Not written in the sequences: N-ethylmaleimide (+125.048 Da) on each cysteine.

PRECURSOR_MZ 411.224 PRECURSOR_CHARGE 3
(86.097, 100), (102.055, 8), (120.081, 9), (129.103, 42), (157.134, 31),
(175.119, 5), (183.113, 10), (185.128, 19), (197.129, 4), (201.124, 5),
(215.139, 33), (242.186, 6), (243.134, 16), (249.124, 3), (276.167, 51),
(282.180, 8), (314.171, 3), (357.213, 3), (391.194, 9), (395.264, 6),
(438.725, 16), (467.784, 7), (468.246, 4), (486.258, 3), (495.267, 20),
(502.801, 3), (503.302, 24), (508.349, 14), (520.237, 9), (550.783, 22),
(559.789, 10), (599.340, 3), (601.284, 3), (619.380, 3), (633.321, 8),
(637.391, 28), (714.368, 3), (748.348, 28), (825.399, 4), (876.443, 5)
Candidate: LELKDLEDTR (prob. 99%)
Chemical formula: C52H90N14O20
Backbone bonds with an ion: 9 of 9
Taxon: Drosophila melanogaster
Fragment assignments:
86.097,imm L/I
276.167,y2
215.139,a2
748.348,y6
550.783,y9-H2O(2+)
495.267,y8(2+)
438.725,y7(2+)
243.134,b2
559.789,y9(2+)
520.237,y4
391.194,y3
633.321,y5
102.055,imm E
242.186,int LK
175.119,y1
876.443,y7
357.213,int LKD
486.258,y8-H2O(2+)
599.340,b5

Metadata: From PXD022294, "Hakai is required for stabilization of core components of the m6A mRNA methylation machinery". Sample organism: Drosophila melanogaster. Digestion of the proteins employed trypsin. Setup: Q Exactive Plus, HCD.